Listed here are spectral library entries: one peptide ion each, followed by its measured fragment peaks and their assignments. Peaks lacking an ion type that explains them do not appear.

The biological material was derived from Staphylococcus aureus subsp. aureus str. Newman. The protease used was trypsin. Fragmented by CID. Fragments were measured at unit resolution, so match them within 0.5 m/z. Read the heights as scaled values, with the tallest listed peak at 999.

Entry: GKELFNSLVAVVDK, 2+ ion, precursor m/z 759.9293
262.2 [132] y2 / 361.2 [302] y3 / 428.4 [152] b4 / 460.3 [191] y4
531.4 [348] y5 / 575.4 [272] b5 / 629.4 [157] b12²⁺ / 630.4 [245] y6
689.4 [134] b6 / 743.5 [252] y7 / 750.9 [334] parent-H2O²⁺ / 944.5 [971] y9
945.5 [128] y9 13C / 988.8 [312] b9 / 1059.7 [266] b10 / 1091.7 [999] y10
1092.8 [174] y10 13C / 1158.7 [467] b11 / 1204.8 [490] y11 / 1258.0 [258] b12
1333.9 [525] y12 / 1372.8 [253] b13
Probability: 0.99